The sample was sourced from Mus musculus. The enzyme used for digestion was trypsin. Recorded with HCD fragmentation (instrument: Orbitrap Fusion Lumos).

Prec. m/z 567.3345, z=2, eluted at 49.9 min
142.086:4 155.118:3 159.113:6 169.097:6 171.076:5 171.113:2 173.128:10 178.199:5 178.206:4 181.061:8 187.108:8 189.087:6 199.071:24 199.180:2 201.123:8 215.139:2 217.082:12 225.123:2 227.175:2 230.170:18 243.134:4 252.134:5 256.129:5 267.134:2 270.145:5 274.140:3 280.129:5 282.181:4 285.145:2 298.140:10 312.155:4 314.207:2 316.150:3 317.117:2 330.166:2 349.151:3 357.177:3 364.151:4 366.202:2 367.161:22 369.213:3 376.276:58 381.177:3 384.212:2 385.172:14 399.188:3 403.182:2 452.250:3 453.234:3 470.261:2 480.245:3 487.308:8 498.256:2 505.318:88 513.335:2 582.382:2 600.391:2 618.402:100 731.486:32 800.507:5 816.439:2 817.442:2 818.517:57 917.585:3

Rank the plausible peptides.
  ESVSLLEK(tmt) [0.99]

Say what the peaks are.
159.113,internal SV-CO
169.097,internal SV-H2O
173.128,internal SL-CO
187.108,internal SV
189.087,a2+
199.071,b2-H2O+
199.180,internal LL-CO
201.123,internal SL
215.139,internal LE-CO
217.082,b2+
225.123,internal LE-H2O
227.175,internal LL
230.170,intact tag
243.134,internal LE
256.129,internal SVS-H2O
274.140,internal SVS
298.140,b3-H2O+
314.207,internal SLL
316.150,b3+
376.276,y1+
385.172,b4-H2O+
403.182,b4+
487.308,y2-H2O+
498.256,b5-H2O+
505.318,y2+
600.391,y3-H2O+
618.402,y3+
731.486,y4+
800.507,y5-H2O+
818.517,y5+
917.585,y6+

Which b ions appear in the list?
b2, b3 and b4.

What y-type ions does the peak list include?
y1, y2, y3, y4, y5 and y6.

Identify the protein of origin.
Early endosome antigen 1 (Eea1, Q8BL66), residues 537 to 544.

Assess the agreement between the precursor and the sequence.
We calculate m/z 567.3344, so the error is +0.2 ppm.